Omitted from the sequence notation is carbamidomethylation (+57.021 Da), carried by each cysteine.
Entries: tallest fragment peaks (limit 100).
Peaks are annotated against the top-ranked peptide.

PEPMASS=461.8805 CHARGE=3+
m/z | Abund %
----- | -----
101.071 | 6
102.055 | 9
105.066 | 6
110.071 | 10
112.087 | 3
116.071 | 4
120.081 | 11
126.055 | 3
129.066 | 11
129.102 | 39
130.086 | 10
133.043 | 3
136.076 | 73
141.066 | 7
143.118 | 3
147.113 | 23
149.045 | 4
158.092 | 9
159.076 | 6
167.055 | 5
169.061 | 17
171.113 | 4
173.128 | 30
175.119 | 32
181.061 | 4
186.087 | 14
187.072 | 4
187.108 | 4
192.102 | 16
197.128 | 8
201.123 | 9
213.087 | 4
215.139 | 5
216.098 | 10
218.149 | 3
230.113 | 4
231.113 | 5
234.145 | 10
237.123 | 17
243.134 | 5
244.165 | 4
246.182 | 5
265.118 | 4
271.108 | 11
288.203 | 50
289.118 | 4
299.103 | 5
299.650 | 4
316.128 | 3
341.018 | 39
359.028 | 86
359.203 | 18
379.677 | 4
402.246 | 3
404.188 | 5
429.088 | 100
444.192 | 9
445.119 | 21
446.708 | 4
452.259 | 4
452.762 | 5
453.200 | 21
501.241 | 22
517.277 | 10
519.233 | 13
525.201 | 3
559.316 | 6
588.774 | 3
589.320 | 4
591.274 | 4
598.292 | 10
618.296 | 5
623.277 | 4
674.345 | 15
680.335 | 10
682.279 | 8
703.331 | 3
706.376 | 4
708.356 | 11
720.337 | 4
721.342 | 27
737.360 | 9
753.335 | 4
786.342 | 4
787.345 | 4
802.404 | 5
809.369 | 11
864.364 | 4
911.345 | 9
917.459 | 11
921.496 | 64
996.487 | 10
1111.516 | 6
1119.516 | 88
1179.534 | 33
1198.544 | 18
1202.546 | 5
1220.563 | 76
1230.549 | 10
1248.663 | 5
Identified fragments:
175.119,y1+
404.188,y4+
501.241,y5+
598.292,y6+
299.650,y6++
917.459,y8+
1119.516,y10+
1220.563,y11+
265.118,b2+
623.277,b5+
786.342,b6+
519.233,b9++
158.092,y1-NH3+
1202.546,y11-H2O+
237.123,a2+
112.087,R-NH3 immonium
136.076,Y immonium
Rank 1: YTSDRYPPGGDR
Confidence in the match: firm
Calculated mass: 1382.6215 Da
Mass error: -1.3 ppm
Matched intensity: 27%
Protein: Glycine-rich RNA-binding protein GRP1A-like isoform X1 (LOC104227768, A0A1U7WIA6)
Neutral mass: 1382.620 Da
Stretches of unproven order: S3-D4, G10-D11

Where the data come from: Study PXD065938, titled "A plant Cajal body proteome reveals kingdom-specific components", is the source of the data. Biological source: Nicotiana benthamiana. Conditions of this sample: material: leaf nuclear fractions and isolated Cajal bodies; extract: fluorescence-activated sorted nuclei and particles, crosslink reversed; method: label-free, Orbitrap Exploris 480, top20 HCD; pooled peak list. The enzyme used for digestion was trypsin. Charge deconvolution was applied to those fragments whose charge was readable.